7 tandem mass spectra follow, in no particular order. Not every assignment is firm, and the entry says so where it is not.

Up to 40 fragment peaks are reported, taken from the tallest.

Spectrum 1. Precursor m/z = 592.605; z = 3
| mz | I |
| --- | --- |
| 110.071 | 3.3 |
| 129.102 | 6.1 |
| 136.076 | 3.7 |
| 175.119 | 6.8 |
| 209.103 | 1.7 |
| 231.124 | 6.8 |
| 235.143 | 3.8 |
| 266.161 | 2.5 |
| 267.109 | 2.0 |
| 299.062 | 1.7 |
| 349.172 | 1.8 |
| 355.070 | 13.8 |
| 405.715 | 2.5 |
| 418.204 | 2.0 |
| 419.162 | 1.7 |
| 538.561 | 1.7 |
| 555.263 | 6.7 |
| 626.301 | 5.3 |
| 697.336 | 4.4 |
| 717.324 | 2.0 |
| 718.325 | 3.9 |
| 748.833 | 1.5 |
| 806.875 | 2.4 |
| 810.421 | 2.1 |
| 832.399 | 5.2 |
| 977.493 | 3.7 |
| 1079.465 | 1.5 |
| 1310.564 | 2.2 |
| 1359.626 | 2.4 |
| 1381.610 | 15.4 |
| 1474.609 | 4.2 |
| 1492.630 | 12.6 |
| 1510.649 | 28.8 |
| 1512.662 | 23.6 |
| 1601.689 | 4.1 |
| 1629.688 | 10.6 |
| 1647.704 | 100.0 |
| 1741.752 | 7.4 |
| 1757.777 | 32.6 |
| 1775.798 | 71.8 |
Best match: KHEAFESDLAAHQDR plus a sodium ion in place of a proton (+21.982 Da), site not determined
Confidence: 0.90
Peaks accounted for: Imm-H = 110.071; y1+ = 175.119; internal-AH = 209.103; b2+ = 266.161; internal-HE = 267.109; y6++ = 349.172; y7++ = 405.715; y3+ = 418.204; y4+ = 555.263; y5+ = 626.301; y6+ = 697.336; y7+ = 810.421; b9+ = 1079.465; y11+ = 1310.564; y12+ = 1381.610; y13-H2O+ = 1492.630; y13+ = 1510.649; b14+ = 1601.689; y14-H2O+ = 1629.688; y14+ = 1647.704; precursor+ = 1775.798

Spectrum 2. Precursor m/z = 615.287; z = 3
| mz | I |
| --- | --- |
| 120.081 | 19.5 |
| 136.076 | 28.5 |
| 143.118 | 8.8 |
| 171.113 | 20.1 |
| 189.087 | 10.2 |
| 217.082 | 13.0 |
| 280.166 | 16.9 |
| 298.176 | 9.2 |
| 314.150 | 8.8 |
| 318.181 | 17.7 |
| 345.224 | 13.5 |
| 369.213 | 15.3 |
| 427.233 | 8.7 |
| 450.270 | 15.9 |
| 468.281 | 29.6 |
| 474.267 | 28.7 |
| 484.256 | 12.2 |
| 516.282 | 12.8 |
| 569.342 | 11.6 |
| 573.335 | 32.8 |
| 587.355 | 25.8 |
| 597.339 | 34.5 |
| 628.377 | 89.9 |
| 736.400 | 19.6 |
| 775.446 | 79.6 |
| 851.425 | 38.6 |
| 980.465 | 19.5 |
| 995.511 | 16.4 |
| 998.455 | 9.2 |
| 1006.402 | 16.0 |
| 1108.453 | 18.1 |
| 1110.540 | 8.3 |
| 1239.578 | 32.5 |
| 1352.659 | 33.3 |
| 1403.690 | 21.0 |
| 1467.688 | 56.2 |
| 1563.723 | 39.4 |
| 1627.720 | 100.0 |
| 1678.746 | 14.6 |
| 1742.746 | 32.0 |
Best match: NK(+57.02)DQGTYEDYVEGLR
Confidence: 0.15
Alternative assignments: (+57.02)-NKDQGTYEDYVEGLR - 0.15; NKD(+57.02)QGTYEDYVEGLR - 0.10
Peaks accounted for, assuming the first: Imm-Y = 136.076; y3+ = 345.224; y4+ = 474.267; y5+ = 573.335; y6+ = 736.400; y7+ = 851.425; y8+ = 980.465; b9+ = 1108.453

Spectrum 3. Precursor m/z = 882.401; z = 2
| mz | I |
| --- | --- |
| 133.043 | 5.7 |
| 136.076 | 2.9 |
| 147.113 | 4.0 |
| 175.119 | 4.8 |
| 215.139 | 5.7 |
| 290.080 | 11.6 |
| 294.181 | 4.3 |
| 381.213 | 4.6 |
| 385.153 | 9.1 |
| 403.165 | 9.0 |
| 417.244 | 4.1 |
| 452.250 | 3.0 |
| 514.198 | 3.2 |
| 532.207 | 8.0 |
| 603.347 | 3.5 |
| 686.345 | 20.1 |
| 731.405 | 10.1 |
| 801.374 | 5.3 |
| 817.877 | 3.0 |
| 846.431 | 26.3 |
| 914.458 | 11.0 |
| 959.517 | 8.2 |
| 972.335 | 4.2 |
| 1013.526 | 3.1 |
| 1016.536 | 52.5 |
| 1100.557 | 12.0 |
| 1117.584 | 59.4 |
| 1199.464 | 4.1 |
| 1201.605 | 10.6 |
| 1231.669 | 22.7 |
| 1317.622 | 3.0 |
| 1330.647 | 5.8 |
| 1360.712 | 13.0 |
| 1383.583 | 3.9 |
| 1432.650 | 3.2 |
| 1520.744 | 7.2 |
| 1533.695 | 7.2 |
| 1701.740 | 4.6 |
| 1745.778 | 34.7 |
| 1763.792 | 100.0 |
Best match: ETTDTDTADQVIASFK with a sodium ion in place of a proton (+21.982 Da); the site is not settled
Confidence: 0.40
Peaks accounted for: y1+ = 147.113; y2+ = 294.181; y3+ = 381.213; y4+ = 452.250; y15++ = 817.877; b9+ = 972.335; b11+ = 1199.464; y12+ = 1317.622; b13+ = 1383.583; y13+ = 1432.650; y14+ = 1533.695; precursor+ = 1763.792

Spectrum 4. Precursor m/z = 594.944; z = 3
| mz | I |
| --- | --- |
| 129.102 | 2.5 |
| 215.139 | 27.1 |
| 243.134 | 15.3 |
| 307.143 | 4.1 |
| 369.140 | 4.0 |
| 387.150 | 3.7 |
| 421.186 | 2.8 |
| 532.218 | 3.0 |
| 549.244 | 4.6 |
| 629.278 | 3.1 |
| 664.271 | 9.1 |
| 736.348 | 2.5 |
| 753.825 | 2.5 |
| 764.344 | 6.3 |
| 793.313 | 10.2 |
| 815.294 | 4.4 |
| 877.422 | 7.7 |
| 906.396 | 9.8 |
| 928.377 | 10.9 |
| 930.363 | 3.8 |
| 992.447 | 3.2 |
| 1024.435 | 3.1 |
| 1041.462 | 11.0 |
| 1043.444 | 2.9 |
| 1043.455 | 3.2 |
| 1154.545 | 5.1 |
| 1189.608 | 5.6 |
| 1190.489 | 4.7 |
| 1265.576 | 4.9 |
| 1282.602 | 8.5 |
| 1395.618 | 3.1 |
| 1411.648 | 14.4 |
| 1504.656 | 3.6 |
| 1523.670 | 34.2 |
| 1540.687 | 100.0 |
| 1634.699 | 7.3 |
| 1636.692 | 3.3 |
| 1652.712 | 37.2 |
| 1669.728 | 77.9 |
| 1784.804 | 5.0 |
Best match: no peptide assigned

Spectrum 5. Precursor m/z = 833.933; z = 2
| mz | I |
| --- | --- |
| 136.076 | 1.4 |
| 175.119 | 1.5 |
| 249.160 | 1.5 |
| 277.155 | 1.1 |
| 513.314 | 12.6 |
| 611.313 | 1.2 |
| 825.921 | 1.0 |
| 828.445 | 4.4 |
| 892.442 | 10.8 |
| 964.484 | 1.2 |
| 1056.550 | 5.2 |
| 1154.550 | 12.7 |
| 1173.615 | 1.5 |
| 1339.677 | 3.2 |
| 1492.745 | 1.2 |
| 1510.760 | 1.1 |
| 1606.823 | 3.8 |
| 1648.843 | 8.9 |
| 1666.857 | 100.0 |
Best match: VVEIAPAAHLDPQLR, carrying a calcium ion in place of two protons (+37.947 Da) at an undetermined site
Confidence: 0.40
Peaks accounted for: y1+ = 175.119; y4+ = 513.314; b11+ = 1154.550; y12+ = 1339.677; b14+ = 1492.745; precursor+ = 1666.857

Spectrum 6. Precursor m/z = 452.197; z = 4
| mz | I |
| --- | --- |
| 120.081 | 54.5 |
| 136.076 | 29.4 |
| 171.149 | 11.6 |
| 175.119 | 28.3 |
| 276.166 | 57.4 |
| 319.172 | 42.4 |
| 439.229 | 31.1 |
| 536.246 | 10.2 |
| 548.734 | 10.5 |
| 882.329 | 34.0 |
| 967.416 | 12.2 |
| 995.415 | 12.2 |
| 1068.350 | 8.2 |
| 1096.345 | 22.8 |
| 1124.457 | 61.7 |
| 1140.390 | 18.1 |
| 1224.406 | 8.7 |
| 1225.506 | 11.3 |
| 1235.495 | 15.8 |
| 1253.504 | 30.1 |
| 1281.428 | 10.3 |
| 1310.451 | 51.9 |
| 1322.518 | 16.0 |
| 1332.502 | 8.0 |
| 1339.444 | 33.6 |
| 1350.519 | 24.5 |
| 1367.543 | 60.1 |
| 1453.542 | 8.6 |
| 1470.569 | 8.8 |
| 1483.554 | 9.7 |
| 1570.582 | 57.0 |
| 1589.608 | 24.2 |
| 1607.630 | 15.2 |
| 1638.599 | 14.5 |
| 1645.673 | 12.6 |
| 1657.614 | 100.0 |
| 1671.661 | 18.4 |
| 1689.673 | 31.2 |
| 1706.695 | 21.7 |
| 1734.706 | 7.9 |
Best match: VVHSYEELEENYTR plus a calcium ion in place of two protons (+37.947 Da), site not determined
Confidence: 0.90
Protein: Pyruvate carboxylase, mitochondrial (PC, P11498)
Peaks accounted for: Imm-Y = 136.076; a2+ = 171.149; y1+ = 175.119; y2+ = 276.166; y3+ = 439.229; y4-NH3+ = 536.246; b7+ = 882.329; a8+ = 967.416; b8+ = 995.415; b9+ = 1124.457; a10+ = 1225.506; b10-H2O+ = 1235.495; b10+ = 1253.504; b11-NH3+ = 1350.519; b11+ = 1367.543; y11-NH3+ = 1453.542; y11+ = 1470.569; y12-H2O+ = 1589.608; y12+ = 1607.630; y13-NH3+ = 1689.673; y13+ = 1706.695

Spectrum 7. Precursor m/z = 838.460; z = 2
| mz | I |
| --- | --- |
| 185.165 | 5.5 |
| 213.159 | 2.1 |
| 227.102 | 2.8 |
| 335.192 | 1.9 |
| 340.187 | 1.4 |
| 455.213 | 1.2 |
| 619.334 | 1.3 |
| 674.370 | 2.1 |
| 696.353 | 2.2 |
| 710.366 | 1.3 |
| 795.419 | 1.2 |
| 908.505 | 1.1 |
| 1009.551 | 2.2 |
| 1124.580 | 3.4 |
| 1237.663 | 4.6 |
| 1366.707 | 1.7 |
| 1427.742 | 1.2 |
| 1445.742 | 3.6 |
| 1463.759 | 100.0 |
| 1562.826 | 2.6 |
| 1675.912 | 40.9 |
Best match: LVPELDTIVPLESTK with a sodium ion in place of a proton (+21.982 Da) (unlocalised)
Confidence: 0.90
Protein: Propionyl-CoA carboxylase beta chain, mitochondrial (PCCB, P05166)
Peaks accounted for: a2+ = 185.165; b2+ = 213.159; internal-PE = 227.102; y3+ = 335.192; internal-PEL = 340.187; internal-PELD = 455.213; y11++ = 619.334; y6+ = 696.353; y7+ = 795.419; y8+ = 908.505; y9+ = 1009.551; y10+ = 1124.580; y11+ = 1237.663; y12+ = 1366.707; y13-H2O+ = 1445.742; y13+ = 1463.759; y14+ = 1562.826; precursor+ = 1675.912

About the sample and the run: This one is from Homo sapiens. Affinity purification-mass spectrometry of Twin-Strep-tagged PD-1 expressed in Jurkat T cells to define the PD-1 interactome after contact with Raji B cells, with or without PD-L1 and the superantigen SEE. Cells were lysed before or 2 and 5 min after contact, with untagged PD-1 Jurkat cells as specificity controls, in three biological replicates. The runs here are peak lists from data-dependent runs used for spectral library building. Protease used: trypsin. For these measurements the instrument was Orbitrap Fusion Lumos. Charge deconvolution was applied to those fragments whose charge was readable.